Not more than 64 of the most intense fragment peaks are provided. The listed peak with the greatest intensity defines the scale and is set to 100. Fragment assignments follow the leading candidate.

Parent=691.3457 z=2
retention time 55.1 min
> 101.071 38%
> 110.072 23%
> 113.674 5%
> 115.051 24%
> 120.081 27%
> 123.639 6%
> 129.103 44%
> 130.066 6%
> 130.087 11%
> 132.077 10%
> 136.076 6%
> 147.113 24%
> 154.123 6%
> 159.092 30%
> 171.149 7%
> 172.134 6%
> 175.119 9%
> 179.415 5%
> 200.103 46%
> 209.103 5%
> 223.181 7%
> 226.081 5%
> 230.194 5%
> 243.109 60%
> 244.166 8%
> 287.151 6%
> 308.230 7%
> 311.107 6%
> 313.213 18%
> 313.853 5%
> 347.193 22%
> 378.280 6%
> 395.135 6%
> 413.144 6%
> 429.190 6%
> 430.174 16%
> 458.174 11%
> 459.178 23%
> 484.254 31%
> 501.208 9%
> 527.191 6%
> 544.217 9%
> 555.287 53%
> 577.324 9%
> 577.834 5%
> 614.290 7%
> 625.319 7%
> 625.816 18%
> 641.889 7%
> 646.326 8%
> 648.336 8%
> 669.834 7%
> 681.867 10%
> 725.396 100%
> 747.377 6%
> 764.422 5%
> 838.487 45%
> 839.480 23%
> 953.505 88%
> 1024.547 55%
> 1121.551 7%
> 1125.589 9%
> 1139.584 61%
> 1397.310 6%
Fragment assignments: 147.11: y1, 347.19: y3, 484.25: y4, 555.29: y5, 725.40: y7, 838.49: y8, 953.51: y9, 1139.58: y10, 115.05: b1, 243.11: b2, 429.19: b3, 544.22: b4, 129.10: y1-H2O, 130.09: y1-NH3, 625.32: y11-H2O++, 625.82: y11-NH3++, 226.08: b2-NH3, 527.19: b4-NH3, 209.10: internal AH, 430.17: internal QWD, 101.07: imm Q, 110.07: imm H, 159.09: imm W
Best match: [Carbamyl]-AQWDIGIAHAEK
Certainty: secure
Mods: carbamylation on the N-terminus | Molecular formula: C61H92N18O19 | Monoisotopic mass: 1380.6786 Da | From protein: Histone-lysine N-methyltransferase NSD3 (NSD3, Q9BZ95) | Protein's organism: Homo sapiens | Neutral mass: 1380.677 Da | Order not shown by the fragments: G6-I7, A10-E11

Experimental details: Sampled organism(s): Homo sapiens. Cleaved with trypsin. Fragmentation technique: HCD.